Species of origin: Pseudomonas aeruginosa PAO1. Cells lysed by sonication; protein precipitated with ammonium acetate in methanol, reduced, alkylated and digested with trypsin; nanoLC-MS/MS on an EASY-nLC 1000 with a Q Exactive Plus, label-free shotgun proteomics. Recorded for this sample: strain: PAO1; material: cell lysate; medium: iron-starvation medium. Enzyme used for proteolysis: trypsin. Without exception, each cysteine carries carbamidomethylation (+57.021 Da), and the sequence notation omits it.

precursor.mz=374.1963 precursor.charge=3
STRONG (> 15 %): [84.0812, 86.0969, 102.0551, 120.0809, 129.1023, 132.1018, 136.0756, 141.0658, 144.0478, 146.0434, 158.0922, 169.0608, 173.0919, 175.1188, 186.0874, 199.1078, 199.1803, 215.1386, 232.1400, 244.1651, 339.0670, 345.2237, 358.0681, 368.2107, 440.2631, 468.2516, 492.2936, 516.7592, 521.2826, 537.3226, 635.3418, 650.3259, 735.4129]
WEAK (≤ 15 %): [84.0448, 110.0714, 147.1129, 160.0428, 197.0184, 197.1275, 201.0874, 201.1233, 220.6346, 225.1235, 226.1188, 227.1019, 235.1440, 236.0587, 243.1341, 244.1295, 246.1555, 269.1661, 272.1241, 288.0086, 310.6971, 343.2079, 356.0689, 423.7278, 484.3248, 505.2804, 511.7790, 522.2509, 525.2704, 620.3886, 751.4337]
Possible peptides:
1) ANAEDKFLGR (prob. 99%)
Modified residues: none | Formula: C48H77N15O16 | Calculated monoisotopic mass: 1119.5673 Da | Intensity explained: 40% | Protein match: GMP synthase [glutamine-hydrolyzing] (guaA, Q9HXM6) | Protein positions: 288-297 | Species: Pseudomonas aeruginosa | Precursor neutral mass: 1119.567 Da | Stretches of unproven order: A3-E4
Interpreted peaks:
ion	m/z
imm(E-18)	84.0448
imm(K-17)	84.0812
imm(L/I)	86.0969
imm(E)	102.0551
imm(F)	120.0809
a2	158.0922
b2-17	169.0608
y1	175.1188
b2	186.0874
y2	232.1400
y5^2	310.6971
y3	345.2237
y6^2	368.2107
y7-18^2	423.7278
y8^2	468.2516
y4	492.2936
y9-17^2	516.7592
y9^2	525.2704
y5	620.3886
y6	735.4129